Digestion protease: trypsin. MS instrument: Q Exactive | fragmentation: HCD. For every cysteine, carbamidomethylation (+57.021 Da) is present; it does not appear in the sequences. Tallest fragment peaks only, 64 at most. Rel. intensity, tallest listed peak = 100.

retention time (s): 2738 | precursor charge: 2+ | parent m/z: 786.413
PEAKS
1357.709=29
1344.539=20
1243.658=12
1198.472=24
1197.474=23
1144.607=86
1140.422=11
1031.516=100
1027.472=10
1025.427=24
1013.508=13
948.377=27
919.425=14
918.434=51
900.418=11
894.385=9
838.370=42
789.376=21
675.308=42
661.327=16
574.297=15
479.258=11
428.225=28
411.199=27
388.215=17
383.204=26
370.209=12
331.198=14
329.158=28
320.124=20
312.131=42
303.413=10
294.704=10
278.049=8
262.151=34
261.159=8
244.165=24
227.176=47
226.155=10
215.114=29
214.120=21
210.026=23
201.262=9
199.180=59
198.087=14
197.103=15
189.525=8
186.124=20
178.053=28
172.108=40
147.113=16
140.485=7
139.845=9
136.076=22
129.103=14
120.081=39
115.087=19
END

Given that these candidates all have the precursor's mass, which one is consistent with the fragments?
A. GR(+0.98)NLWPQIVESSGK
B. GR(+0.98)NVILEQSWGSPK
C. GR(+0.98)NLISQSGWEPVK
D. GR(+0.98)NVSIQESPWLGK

B, namely GR(+0.98)NVILEQSWGSPK.

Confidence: 90%
Fragment annotation: y1 147.113 | y2 244.165 | y3 331.198 | y4 388.215 | y5 574.297 | y6 661.327 | y7 789.376 | y8 918.434 | y9 1031.516 | y10 1144.607 | y11 1243.658 | y12 1357.709 | b2 215.114 | b3 329.158 | b4 428.225 | y1-18 129.103 | y2-18 226.155 | y4-18 370.209 | y8-18 900.418 | y9-18 1013.508 | b2-18 197.103 | b2-17 198.087 | b3-17 312.131 | b4-17 411.199 | int(NV-28) 186.124 | int(IL-28) 199.180 | int(NV) 214.120 | int(IL) 227.176